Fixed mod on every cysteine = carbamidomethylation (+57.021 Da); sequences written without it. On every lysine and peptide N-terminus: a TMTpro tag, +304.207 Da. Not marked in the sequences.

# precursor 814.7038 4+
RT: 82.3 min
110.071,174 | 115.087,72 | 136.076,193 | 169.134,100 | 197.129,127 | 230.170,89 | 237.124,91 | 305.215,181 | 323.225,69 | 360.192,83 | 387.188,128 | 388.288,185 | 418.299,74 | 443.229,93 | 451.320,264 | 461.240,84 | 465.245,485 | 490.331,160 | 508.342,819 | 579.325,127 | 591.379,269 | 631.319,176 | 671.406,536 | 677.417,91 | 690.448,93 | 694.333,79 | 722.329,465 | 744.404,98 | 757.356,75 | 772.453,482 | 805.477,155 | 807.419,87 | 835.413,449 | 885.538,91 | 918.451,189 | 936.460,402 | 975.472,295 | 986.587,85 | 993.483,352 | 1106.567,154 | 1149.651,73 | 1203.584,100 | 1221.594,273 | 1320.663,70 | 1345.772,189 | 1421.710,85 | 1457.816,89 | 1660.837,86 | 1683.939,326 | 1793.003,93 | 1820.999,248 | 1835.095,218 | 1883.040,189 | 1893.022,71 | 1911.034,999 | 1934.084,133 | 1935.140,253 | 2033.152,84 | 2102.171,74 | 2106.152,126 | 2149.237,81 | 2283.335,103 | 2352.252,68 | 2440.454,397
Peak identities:
ion	m/z
y1 +K	451.320
y2 +G	508.342
y3 +Y	671.406
y4 +T	772.453
y5 +L	885.538
y6 +T	986.587
y7 +Y	1149.651
y9 +PV	1345.772
y11 +GK	1835.095
b1 +C	465.245
b3 +PC	722.329
b4 +L	835.413
b5 +T	936.460
b6 +G	993.483
b7 +L	1106.567
b8 +D	1221.594
b9 +V	1320.663
b10 +T	1421.710
b12 +GK	1911.034
y2-18	490.331
b5-18	918.451
b6-18	975.472
b8-18	1203.584
b12-18	1893.022
a3	694.333
a4	807.419
a12	1883.040
internal-PV-28	169.134
internal-PV	197.129
internal-PVY	360.192
internal-TGLD	387.188
internal-PVYT	461.240
internal-TGK	591.379
internal-VTGK	690.448
imm Y	136.076
whole tag	305.215
Proposed peptides:
  CPCLTGLDVTGKPVYTLTYGK | 99%
Elemental formula: C128[13C]21H242N28[15N]6O41S2
Error: -0.1 ppm
Bond coverage: 17 of 20
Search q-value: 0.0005
Protein match: Disco-interacting protein 2 homolog B (Dip2b, A0ABK0M0J6)
Location: 350-370
Taxon: Rattus norvegicus
Measured neutral mass: 3254.786 Da
Stretches of unproven order: P2-C3, G11-K12, P13-V14

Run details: Sample from Rattus norvegicus. Sample conditions: material: hippocampus; time: aged (70 weeks old at start); tmt mix: ethanol gavage and water gavage rats; fraction: 5. The protease used was trypsin. MS instrument: Q Exactive HF.